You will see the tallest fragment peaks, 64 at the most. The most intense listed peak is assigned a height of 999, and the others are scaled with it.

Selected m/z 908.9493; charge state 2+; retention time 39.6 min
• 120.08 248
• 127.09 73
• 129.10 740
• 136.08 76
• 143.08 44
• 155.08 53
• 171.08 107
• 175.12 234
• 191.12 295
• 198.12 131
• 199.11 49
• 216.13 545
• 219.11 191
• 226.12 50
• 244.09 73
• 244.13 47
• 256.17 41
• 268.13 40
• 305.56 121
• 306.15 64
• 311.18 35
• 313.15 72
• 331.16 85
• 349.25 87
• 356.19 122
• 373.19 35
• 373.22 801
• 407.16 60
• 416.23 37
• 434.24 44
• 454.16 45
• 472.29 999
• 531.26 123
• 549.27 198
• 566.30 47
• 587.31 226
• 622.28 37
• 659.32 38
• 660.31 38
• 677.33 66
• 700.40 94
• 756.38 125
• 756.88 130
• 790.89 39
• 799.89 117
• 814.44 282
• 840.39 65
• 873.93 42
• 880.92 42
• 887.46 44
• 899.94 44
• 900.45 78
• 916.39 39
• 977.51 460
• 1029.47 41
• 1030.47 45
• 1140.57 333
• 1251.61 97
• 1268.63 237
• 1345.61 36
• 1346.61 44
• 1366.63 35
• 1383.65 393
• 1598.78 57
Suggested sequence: AFSKDQYYNIDVPTR (0.99)
Formula: C82H121N21O26 | Monoisotopic mass: 1815.8792 Da | Mass error: +2.7 ppm | Share of listed intensity explained: 80% | From protein: Proteoglycan 4 (Prg4, Q9JM99) | Location: 1019-1033 | Order not fixed by the main ion series: A1-F2, P13-T14
Peak labels: 472.29 (y4) | 373.22 (y3) | 216.13 (int. SK) | 977.51 (y8) | 1383.65 (y11) | 1140.57 (y9) | 191.12 (a2) | 814.44 (y7) | 120.08 (immonium F) | 1268.63 (y10) | 175.12 (y1) | 587.31 (y5) | 549.27 (b5) | 219.11 (b2) | 198.12 (int. SK-H2O) | 756.88 (y12++ isotope) | 756.38 (y12++) | 531.26 (b5-H2O) | 356.19 (y3-NH3) | 799.89 (y13++) | 1251.61 (y10-NH3) | 700.40 (y6) | 331.16 (int. SKD) | 900.45 (parent-H2O++ isotope) | 136.08 (immonium Y) | 244.09 (int. DQ) | 313.15 (int. SKD-H2O) | 677.33 (b6) | 840.39 (b7) | 306.15 (b3) | 407.16 (int. DQY) | 1598.78 (y13) | 199.11 (int. PT) | 244.13 (int. KD) | 1346.61 (b11 isotope) | 899.94 (parent-H2O++) | 434.24 (b4) | 790.89 (y13-H2O++) | 659.32 (b6-H2O) | 416.23 (b4-H2O) | 1345.61 (b11) | 1366.63 (y11-NH3)

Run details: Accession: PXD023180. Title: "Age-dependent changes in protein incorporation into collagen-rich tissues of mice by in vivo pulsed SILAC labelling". The sample is from Mus musculus. Experimental condition: treatment: pulsed SILAC heavy lysine diet. The proteins underwent trypsin digestion. How were the ions fragmented? By HCD.